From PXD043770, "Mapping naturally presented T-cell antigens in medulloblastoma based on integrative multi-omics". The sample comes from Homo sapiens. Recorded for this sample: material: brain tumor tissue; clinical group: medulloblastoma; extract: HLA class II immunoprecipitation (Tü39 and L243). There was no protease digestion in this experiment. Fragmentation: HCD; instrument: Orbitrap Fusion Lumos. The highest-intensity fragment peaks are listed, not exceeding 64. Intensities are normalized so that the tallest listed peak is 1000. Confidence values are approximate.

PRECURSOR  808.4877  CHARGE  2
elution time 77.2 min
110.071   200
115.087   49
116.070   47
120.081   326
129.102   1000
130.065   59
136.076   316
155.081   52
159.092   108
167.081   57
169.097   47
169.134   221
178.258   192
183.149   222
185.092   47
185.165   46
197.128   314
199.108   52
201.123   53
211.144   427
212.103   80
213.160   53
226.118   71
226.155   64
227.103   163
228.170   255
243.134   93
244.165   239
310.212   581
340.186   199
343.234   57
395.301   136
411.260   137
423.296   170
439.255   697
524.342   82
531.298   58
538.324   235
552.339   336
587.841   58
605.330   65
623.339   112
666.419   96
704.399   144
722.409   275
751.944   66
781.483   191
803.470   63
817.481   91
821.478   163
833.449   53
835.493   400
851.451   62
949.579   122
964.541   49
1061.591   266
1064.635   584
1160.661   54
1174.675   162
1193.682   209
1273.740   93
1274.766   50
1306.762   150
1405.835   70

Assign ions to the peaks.
116.070: y1 | 167.081: internal PS-H2O | 169.134: internal PV-CO | 183.149: a2 | 185.092: internal PS | 185.165: internal VI-CO | 197.128: internal PV | 199.108: internal EP-CO | 211.144: b2 | 213.160: internal VI | 226.155: y2-H2O | 227.103: internal EP | 228.170: internal VK | 243.134: internal IE | 244.165: y2 | 310.212: b3 | 340.186: internal IEP | 343.234: y3 | 395.301: a4 | 423.296: b4 | 439.255: internal PVIE | 524.342: a5 | 538.324: internal PELVV | 552.339: b5 | 623.339: internal PVIEPS | 666.419: y6-H2O | 751.944: y14^2 | 781.483: y7 | 817.481: b8-H2O | 835.493: b8 | 949.579: y9-H2O | 1061.591: b10 | 1064.635: y10 | 1174.675: b11 | 1193.682: y11 | 1273.740: b12 | 1306.762: y12 | 1405.835: y13

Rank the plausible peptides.
IPVIEPSVPELVVKP
Match probability: 0.99

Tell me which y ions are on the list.
y1, y2, y3, y7, y10, y11, y12, y13 and y14.